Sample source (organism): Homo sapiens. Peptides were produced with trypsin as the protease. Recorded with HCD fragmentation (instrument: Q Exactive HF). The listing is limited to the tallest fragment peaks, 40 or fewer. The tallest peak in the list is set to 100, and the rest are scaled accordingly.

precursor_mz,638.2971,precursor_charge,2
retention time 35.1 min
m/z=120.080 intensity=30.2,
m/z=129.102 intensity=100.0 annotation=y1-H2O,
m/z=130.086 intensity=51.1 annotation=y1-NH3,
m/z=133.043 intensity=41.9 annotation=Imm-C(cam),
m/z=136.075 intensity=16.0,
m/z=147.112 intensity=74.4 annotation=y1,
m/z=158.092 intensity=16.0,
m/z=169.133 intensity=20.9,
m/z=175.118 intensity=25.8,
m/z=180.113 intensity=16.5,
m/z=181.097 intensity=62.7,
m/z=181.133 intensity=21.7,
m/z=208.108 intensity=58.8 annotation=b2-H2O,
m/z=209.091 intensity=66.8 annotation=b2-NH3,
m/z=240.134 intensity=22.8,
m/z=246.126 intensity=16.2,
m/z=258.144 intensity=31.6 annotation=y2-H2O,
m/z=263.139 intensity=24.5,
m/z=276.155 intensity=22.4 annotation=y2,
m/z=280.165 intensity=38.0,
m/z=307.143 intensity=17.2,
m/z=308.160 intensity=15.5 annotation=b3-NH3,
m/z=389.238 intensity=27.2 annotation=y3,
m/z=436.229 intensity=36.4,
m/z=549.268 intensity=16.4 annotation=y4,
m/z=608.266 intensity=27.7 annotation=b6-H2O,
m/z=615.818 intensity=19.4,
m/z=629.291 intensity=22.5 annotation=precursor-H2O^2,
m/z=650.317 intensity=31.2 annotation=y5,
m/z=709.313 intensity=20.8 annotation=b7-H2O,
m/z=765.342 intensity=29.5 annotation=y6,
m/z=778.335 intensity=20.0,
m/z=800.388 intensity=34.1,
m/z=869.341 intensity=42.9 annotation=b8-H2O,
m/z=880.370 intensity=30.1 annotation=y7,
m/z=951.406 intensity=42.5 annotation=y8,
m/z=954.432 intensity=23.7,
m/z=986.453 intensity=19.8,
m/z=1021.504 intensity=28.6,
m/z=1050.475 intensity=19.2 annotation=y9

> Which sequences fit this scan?
* QPVADDTC(cam)LEK 99%

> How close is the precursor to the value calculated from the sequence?
The computed m/z is 638.2979; the error is therefore -1.3 ppm.

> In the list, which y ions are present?
y1, y2, y3, y4, y5, y6, y7, y8 and y9.

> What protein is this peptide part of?
Integrator complex assembly factor BRAT1 (BRAT1, Q6PJG6), residues 21 to 31.